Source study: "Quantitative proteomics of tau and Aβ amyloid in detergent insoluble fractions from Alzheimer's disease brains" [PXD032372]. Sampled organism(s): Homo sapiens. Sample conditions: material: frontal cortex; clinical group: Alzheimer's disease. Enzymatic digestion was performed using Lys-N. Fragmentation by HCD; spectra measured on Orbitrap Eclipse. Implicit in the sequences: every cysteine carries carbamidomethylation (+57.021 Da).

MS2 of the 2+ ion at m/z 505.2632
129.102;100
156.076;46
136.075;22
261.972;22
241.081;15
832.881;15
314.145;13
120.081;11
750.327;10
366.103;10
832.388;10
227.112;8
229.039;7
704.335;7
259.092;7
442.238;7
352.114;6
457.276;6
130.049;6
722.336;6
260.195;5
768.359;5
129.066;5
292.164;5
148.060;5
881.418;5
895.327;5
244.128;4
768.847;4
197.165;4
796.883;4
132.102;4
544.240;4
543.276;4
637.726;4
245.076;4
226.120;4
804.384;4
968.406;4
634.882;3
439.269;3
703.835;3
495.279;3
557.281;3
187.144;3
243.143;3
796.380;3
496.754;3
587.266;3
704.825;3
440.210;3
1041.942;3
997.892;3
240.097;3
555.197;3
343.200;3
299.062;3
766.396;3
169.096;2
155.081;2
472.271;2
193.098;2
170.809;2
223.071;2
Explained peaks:
y(1): 132.102
Y immonium: 136.075
b(2)-H2O: 226.120
b(2): 244.128
y(2): 260.195
b(3): 343.200
b(4)-H2O: 440.210
prec-NH3++: 496.754
b(5): 587.266
a(6): 722.336
b(6): 750.327
y(6): 766.396
y(7): 881.418
Possible peptides:
1. KDVDEYKL (prob. 0.90)
PTMs: none
Elemental formula: C45H72N10O16
Precursor mass error: -0.9 ppm
Explained intensity: 15%
Bond coverage: 6 of 7
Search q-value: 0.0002
Protein match: PH and SEC7 domain-containing protein 3 (PSD3, Q9NYI0)
Organism: Homo sapiens
Order not fixed by the main ion series: D4-E5